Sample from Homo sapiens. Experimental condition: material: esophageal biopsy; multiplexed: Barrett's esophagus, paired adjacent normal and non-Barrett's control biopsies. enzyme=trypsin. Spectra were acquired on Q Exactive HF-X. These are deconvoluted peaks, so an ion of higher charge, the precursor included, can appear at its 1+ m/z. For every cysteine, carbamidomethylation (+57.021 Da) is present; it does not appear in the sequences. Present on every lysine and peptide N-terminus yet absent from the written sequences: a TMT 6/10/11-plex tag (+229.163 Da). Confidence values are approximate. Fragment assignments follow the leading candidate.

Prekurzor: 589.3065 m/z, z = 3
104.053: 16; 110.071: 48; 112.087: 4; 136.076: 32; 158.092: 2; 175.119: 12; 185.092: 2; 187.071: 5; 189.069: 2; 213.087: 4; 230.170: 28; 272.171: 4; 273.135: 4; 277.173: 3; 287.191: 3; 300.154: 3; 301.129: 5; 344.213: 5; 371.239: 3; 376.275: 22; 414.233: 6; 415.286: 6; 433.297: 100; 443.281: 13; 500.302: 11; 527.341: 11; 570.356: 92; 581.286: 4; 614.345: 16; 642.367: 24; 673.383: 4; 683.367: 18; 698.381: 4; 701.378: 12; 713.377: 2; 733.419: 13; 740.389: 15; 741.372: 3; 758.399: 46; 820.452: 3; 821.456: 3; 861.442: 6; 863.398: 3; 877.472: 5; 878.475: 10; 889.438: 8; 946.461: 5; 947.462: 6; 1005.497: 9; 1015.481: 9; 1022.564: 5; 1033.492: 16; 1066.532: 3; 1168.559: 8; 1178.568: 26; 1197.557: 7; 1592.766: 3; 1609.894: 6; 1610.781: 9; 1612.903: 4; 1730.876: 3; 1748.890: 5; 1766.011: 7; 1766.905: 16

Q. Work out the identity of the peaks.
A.
  376.275 y1
  433.297 y2
  570.356 y3
  733.419 y4
  820.452 y5
  877.472 y6
  287.191 b1
  344.213 b2
  443.281 b3
  500.302 b4
  614.345 b5
  701.378 b6
  758.399 b7
  889.438 b8
  946.461 b9
  1033.492 b10
  683.367 b6-H2O
  740.389 b7-H2O
  741.372 b7-NH3
  1015.481 b10-H2O
  415.286 a3
  673.383 a6
  861.442 a8
  1005.497 a10
  189.069 int. GM
  273.135 int. YH-CO
  301.129 int. YH
  104.053 imm(M)
  110.071 imm(H)
  136.076 imm(Y)
  230.170 intact tag

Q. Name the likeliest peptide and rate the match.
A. GGVGNSGMGSYHGK
Confidence in the match: 99%

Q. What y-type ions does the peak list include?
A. y1, y2, y3, y4, y5 and y6.

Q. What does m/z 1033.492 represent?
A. m/z 1033.492 = b10; the first 10 residues (GGVGNSGMGS), charge 1+.